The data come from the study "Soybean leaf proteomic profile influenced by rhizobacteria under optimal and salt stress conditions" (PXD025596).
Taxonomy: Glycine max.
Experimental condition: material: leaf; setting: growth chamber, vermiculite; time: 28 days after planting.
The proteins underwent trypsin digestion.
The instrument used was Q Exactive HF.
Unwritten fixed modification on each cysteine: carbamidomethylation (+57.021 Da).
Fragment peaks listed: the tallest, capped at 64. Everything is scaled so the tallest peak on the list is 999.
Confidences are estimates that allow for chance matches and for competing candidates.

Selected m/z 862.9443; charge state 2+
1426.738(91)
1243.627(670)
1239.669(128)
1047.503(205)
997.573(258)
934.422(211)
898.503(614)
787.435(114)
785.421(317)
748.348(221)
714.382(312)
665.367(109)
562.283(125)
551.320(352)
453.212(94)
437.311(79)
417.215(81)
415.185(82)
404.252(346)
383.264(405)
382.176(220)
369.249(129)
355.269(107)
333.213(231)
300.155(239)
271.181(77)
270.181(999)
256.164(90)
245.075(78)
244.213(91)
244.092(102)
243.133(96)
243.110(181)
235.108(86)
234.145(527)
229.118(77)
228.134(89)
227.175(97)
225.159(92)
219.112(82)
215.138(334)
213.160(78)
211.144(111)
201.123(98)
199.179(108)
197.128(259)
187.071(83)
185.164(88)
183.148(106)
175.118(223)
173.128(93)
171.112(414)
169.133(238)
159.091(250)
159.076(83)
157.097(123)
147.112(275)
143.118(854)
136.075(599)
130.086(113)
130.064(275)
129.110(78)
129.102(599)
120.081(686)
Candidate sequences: {"GLEDANQVLAYFAVSK": "99%"}
Modifications: none; Formula: C78H121N19O25; Theoretical neutral mass: 1723.8781 Da; Error: -2.3 ppm; Share of listed intensity explained: 58%; Bonds covered: 13 of 15; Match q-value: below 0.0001
Peak annotations: imm(F) = 120.081 | y1-H2O+ = 129.102 | y1-NH3+ = 130.086 | imm(Y) = 136.075 | a2+ = 143.118 | y1+ = 147.112 | internal-DA-CO = 159.076 | b2+ = 171.112 | internal-VL-CO = 185.164 | internal-DA = 187.071 | internal-VL = 213.160 | internal-LE-CO = 215.138 | internal-FA = 219.112 | internal-QV = 228.134 | y2+ = 234.145 | internal-AY = 235.108 | internal-NQ = 243.110 | internal-LE = 243.133 | internal-ED = 245.075 | b3+ = 300.155 | y3+ = 333.213 | internal-AYF = 382.176 | y4+ = 404.252 | b4+ = 415.185 | internal-AYFA = 453.212 | y5+ = 551.320 | y6+ = 714.382 | y7+ = 785.421 | y8+ = 898.503 | y9+ = 997.573 | y11+ = 1239.669